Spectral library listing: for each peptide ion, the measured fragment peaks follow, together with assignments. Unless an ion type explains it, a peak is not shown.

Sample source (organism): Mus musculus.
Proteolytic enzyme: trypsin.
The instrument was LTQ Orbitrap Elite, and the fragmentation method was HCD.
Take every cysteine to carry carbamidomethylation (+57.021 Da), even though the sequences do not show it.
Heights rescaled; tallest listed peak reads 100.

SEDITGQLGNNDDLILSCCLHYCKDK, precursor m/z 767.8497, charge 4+
129.102	36 (y1-H2O)
147.112	13 (y1)
186.087	24 (internal GQ)
189.086	45 (a2)
201.123	34 (internal LS)
217.081	49 (b2)
229.117	16 (internal DI)
262.139	16 (y2)
287.134	30 (internal TGQ)
332.107	100 (b3)
417.196	26 (a4)
445.191	17 (b4)
546.238	17 (b5)
550.263	19 (y4)
642.266	15 (y9++)
685.783	52 (y10++)
713.321	29 (y5)
731.318	17 (b7)
742.325	80 (y11++)
798.866	44 (y12++)
850.383	23 (y6)
855.409	19 (y13++)
912.925	14 (y14++)
913.420	18 (y14++ M+1)
970.433	13 (y15++)
1112.987	16 (y18++)
1113.491	30 (y18++ M+1)
1370.561	23 (y10)
1483.647	19 (y11)
How sure: firm, 99%

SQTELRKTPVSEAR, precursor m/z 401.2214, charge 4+
158.093	5 (y1-NH3)
169.134	17 (internal PV-CO)
175.119	15 (y1)
197.129	5 (internal PV)
199.072	6 (b2-NH3)
203.103	9 (internal TE-CO)
216.098	16 (b2)
217.082	6 (internal SE)
229.130	8 (y2-NH3)
231.098	7 (internal TE)
246.157	51 (y2)
329.680	18 (y6++)
375.199	17 (y3)
444.219	4 (y4-H2O)
462.232	100 (y4)
462.929	14 (y12+++)
561.300	19 (y5)
578.844	9 (y10++)
643.365	5 (y11++)
658.352	28 (y6)
How sure: firm, 99%